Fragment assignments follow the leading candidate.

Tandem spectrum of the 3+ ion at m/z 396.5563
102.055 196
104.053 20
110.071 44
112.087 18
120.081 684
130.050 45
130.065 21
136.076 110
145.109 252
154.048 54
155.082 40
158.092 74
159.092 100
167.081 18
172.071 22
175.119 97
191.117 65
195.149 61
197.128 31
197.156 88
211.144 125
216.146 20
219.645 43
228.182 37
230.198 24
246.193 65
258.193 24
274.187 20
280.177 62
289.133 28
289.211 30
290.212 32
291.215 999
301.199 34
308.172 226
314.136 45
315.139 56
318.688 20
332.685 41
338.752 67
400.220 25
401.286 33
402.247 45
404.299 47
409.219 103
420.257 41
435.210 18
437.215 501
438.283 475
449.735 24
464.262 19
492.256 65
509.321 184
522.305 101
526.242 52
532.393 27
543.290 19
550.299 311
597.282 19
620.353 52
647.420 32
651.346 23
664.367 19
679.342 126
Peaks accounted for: 291.22 [y1 +K[+144.1021]], 438.28 [y2 +F], 219.65 [y2^2+], 509.32 [y3 +A], 308.17 [b1 +[+144.1021]-Y], 437.22 [b2 +E], 550.30 [b3 +L], 679.34 [b4 +E], 274.19 [y1-17], 620.35 [y4-18], 280.18 [a1], 409.22 [a2], 522.31 [a3], 651.35 [a4], 102.06 [immonium E], 120.08 [immonium F], 136.08 [immonium Y], 145.11 [whole tag]
Hits:
1) [+144.1021]-YELEAFK[+144.1021], 99%
Monoisotopic mass: 1186.6478 Da | Intensity explained: 70% | Bond coverage: 6 of 6 | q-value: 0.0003 | Protein: Hsp90 co-chaperone Cdc37 (Cdc37, Q61081) | Residues: 255-261 | Neutral mass: 1186.647 Da

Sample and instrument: Species sampled: Mus musculus. Experimental condition: material: sperm; itraq mix: Cmtm4 knockout and wild type. Digestion of the proteins employed trypsin. Data were collected on Q Exactive.